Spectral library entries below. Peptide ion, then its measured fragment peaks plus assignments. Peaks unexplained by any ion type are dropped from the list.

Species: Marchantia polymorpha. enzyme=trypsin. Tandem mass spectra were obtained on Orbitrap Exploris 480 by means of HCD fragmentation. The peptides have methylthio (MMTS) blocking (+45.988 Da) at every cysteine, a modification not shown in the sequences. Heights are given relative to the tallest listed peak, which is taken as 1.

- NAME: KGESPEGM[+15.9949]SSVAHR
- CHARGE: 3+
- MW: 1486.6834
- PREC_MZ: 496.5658
mass/charge	abundance	annotation
175.1189	0.403	y1
284.1246	0.190	internal-PEG
312.1769	0.383	y2
314.6501	0.279	b6(2+)
319.6721	0.216	y6-18(2+)
343.1590	0.215	b7(2+)
383.2142	0.762	y3
482.2833	0.517	y4
569.3152	0.607	y5
628.2947	0.240	b6
656.3458	1.000	y6
685.3141	0.832	b7
ID confidence: 0.99

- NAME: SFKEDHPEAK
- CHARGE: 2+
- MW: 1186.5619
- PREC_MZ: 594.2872
mass/charge	abundance	annotation
129.1020	0.845	y1-18
207.1124	1.000	a2
218.1498	0.433	y2
444.2477	0.426	y4
477.2378	0.351	y8(2+)
485.7160	0.215	b8(2+)
510.2294	0.326	internal-KEDH
696.3267	0.312	y6
744.3326	0.241	b6
825.3747	0.548	y7
953.4652	0.260	y8
ID confidence: 0.99

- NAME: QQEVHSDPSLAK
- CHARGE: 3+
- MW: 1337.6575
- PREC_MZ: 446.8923
mass/charge	abundance	annotation
129.1019	0.947	y1-18
130.0860	0.813	y1-17
147.1124	0.849	y1
167.0814	0.170	internal-PS-18
185.0918	0.118	internal-PS
201.1229	0.169	y2-17
218.1496	0.620	y2
240.0973	0.319	b2-17
258.1625	0.128	y5(2+)
280.1652	0.145	internal-PSL-18
298.1761	0.154	internal-PSL
302.6451	0.209	b5-18(2+)
331.2343	0.118	y3
340.1240	0.218	internal-HSD
368.1561	0.117	b3-18
369.1398	0.152	b3-17
369.2125	0.127	internal-PSLA
403.6742	0.502	b7-18(2+)
418.2663	0.214	y4
427.7218	0.316	y8(2+)
440.8888	0.120	p-18(3+)
441.2231	0.143	p-18(3+)+i
467.2245	0.255	b4-18
495.7156	0.362	b9-18(2+)
515.3173	1.000	y5
597.2916	0.114	y11-17(2+)
717.3740	0.382	y7
806.3442	0.208	b7-18
807.3312	0.186	b7-17
ID confidence: 0.99